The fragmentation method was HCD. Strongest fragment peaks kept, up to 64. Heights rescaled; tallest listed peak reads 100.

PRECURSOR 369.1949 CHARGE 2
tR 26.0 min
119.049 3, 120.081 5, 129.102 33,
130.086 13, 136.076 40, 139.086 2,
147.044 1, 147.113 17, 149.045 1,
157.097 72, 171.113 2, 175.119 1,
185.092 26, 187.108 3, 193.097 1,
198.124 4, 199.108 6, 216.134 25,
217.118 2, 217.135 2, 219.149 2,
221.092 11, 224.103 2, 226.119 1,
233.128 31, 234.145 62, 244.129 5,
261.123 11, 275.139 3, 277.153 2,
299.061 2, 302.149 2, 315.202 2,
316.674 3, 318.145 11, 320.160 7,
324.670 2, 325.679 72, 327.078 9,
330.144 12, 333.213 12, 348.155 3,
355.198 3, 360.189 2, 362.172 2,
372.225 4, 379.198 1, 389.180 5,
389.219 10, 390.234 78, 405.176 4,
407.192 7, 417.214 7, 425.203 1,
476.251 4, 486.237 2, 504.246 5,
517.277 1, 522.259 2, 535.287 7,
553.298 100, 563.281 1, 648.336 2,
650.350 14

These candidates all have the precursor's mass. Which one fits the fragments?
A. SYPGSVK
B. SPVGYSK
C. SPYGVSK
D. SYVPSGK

C, i.e. SPYGVSK. Matched b and y ions per candidate: 7 for A, 8 for B, 12 for C and 3 for D.

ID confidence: near certain
Peak labels: 129.10 [y1-H2O], 130.09 [y1-NH3], 136.08 [Y immonium], 147.11 [y1], 157.10 [a2], 185.09 [b2], 187.11 [y4-NH3(2+)], 193.10 [internal-YG-CO], 216.13 [y2-H2O], 217.12 [y2-NH3], 221.09 [internal-YG], 226.12 [internal-GVS-H2O], 233.13 [internal-PY-CO], 234.15 [y2], 244.13 [internal-GVS], 261.12 [internal-PY], 277.15 [y5(2+)], 315.20 [y3-H2O], 316.67 [y6-H2O(2+)], 318.15 [internal-PYG], 320.16 [a3], 325.68 [y6(2+)], 330.14 [b3-H2O], 333.21 [y3], 348.16 [b3], 360.19 [parent-H2O(2+)], 372.23 [y4-H2O], 390.23 [y4], 405.18 [b4], 407.19 [internal-YGVS], 417.21 [internal-PYGV], 476.25 [a5], 486.24 [b5-H2O], 504.25 [b5], 535.29 [y5-H2O], 553.30 [y5], 650.35 [y6]